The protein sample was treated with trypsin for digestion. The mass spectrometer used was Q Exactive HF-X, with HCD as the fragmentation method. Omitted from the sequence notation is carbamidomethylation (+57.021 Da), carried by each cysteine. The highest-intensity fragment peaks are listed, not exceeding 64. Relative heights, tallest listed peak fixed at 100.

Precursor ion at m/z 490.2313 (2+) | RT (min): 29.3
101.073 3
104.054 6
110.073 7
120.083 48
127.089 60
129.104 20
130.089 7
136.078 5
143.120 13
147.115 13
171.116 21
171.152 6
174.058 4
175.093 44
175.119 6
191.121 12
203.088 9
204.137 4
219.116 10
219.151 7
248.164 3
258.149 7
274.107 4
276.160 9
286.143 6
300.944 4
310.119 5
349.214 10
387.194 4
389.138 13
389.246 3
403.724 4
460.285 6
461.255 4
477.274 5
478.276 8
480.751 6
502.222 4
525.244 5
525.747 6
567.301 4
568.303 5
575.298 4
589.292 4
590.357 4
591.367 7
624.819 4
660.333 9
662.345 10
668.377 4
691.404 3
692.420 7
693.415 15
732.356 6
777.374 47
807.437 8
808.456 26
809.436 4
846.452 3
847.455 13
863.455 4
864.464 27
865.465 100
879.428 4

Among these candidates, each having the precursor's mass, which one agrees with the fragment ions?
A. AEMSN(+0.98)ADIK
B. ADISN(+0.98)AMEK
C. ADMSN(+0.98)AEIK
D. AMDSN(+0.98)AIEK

D fits best.

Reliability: very high
Peak assignments: imm. M 104.054 | y1-H2O+ 129.104 | y1-NH3+ 130.089 | y1+ 147.115 | a2+ 175.093 | b2+ 203.088 | y2-H2O+ 258.149 | int SN(+0.98)A 274.107 | y2+ 276.160 | int SN(+0.98)AI 387.194 | int DSN(+0.98)A 389.138 | y3+ 389.246 | y4+ 460.285 | y6+ 662.345 | y7+ 777.374